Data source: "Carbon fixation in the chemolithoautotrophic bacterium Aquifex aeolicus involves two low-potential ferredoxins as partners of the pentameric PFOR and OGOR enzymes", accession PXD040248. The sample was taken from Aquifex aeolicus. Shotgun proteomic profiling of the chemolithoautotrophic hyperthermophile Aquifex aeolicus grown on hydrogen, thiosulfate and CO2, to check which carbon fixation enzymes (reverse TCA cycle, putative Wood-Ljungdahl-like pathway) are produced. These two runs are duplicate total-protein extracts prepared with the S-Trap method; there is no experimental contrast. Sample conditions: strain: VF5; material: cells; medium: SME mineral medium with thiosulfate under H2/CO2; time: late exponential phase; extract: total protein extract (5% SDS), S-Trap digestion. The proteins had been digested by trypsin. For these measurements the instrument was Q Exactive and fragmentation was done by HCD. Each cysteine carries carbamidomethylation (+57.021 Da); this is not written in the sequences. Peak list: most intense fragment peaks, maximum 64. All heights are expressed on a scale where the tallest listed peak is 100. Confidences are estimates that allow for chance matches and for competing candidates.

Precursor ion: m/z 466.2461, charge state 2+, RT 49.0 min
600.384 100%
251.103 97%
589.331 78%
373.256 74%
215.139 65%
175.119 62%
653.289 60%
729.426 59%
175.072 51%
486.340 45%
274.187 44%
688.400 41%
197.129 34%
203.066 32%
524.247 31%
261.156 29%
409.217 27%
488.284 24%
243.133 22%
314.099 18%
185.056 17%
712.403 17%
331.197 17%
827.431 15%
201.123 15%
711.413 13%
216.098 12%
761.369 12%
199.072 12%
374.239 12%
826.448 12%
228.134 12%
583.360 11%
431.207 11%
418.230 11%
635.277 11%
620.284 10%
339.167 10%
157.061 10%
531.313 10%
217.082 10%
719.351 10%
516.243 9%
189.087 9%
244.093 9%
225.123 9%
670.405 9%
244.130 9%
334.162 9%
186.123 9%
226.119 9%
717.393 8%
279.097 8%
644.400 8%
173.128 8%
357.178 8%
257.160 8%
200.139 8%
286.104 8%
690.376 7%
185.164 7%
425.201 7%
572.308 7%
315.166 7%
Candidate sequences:
1. DSENLVVR - confident
PTMs: none
Formula: C38H66N12O15
Calculated mass: 930.4771 Da
Error: +0.6 ppm
Backbone bonds with an ion: 6 of 7
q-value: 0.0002
From protein: Uncharacterized protein (aq_1562, O67510)
Protein positions: 373-380
Neutral mass: 930.478 Da
Fragment annotation: 175.072 -> a2, 175.119 -> y1, 185.056 -> b2-18, 203.066 -> b2, 257.160 -> y2-17, 274.187 -> y2, 314.099 -> b3-18, 339.167 -> internal ENL-18, 357.178 -> internal ENL, 373.256 -> y3, 486.340 -> y4, 583.360 -> y5-17, 600.384 -> y5, 711.413 -> y6-18, 712.403 -> y6-17, 729.426 -> y6